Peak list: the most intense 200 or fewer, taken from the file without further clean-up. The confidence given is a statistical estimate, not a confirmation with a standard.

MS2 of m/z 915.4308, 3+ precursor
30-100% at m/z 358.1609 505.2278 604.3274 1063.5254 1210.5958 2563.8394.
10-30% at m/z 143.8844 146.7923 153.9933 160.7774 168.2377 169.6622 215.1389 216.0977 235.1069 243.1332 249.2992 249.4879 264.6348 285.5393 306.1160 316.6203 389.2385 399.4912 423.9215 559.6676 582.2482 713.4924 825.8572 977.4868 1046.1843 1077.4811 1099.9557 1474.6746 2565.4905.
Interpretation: LEDFLEDSQESQIFSGSDISQLEK (highly likely, 90%)
Monoisotopic mass: 2743.2712 Da
Precursor mass error: -0.2 ppm
Cleavages seen: 8 of 23
Fragment assignments:
1063.5254,y10
1210.5958,y11
358.1609,b3
604.3274,y5
505.2278,b4
1077.4811,b9
216.0977,internal SQ
389.2385,y3
235.1069,internal FS
215.1389,a2
243.1332,b2

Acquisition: Source organism: Mus musculus. Sample details: material: RNA pull-down eluate from differentiated neuronal cell lysate; extract: desthiobiotinylated RNA affinity purification. Digestion: trypsin. Tandem mass spectra were obtained on Q Exactive HF. These are deconvoluted peaks, so an ion of higher charge, the precursor included, can appear at its 1+ m/z.